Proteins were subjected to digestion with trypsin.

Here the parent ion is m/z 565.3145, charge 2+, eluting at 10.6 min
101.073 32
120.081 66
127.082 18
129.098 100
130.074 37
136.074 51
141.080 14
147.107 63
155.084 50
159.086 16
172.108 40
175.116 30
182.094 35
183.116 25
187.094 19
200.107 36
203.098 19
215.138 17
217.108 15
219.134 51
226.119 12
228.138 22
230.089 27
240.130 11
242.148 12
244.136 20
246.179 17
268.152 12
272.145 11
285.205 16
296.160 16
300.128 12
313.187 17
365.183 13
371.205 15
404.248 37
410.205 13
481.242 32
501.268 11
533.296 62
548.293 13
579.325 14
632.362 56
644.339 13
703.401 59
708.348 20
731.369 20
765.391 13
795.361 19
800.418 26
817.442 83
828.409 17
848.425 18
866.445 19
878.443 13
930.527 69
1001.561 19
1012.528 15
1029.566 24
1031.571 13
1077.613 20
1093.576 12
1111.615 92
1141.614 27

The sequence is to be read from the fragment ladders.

For precursor m/z 565.3145 and charge 2+: neutral mass 1128.614 Da.

y series, reading in from the C-terminus, initial value water plus a proton (19.018):
y2 246.179: +227.161 = a gap consistent with K + V
y4 404.248: +158.069 = a gap consistent with A + S, or G + T
y5 533.296: +129.048 = E
y6 632.362: +99.066 = V
y7 703.401: +71.039 = A
y8 817.442: +114.041 = N
y9 930.527: +113.085 = L/I
y10 1001.561: +71.034 = A
Mass difference, last y ion to MH+: 128.06 = Q

b ions, from the N-terminus, starting at a proton (1.007):
b2 200.107: +199.100 = a gap consistent with A + Q
b3 313.187: +113.080 = L/I

Partial sequence: QALNAVE<gap 158.069><gap 227.161>. L is written for L/I.

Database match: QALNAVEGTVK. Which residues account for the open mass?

- GT: calculated 158.069, observed 158.069
- VK: calculated 227.163, observed 227.161
Total: 1128.614 Da calculated, 1128.614 Da from the precursor.

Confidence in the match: very strong
Interpreted peaks:
| m/z | ion |
|---|---|
| 246.179 | y2 |
| 404.248 | y4 |
| 533.296 | y5 |
| 632.362 | y6 |
| 703.401 | y7 |
| 817.442 | y8 |
| 930.527 | y9 |
| 1001.561 | y10 |
| 200.107 | b2 |
| 313.187 | b3 |
| 800.418 | y8-NH3 |
| 182.094 | b2-H2O |
| 296.160 | b3-NH3 |
| 410.205 | b4-NH3 |
| 481.242 | b5-NH3 |
| 579.325 | b6-H2O |
| 765.391 | b8-H2O |
| 866.445 | b9-H2O |
| 101.073 | a1 |
| 172.108 | a2 |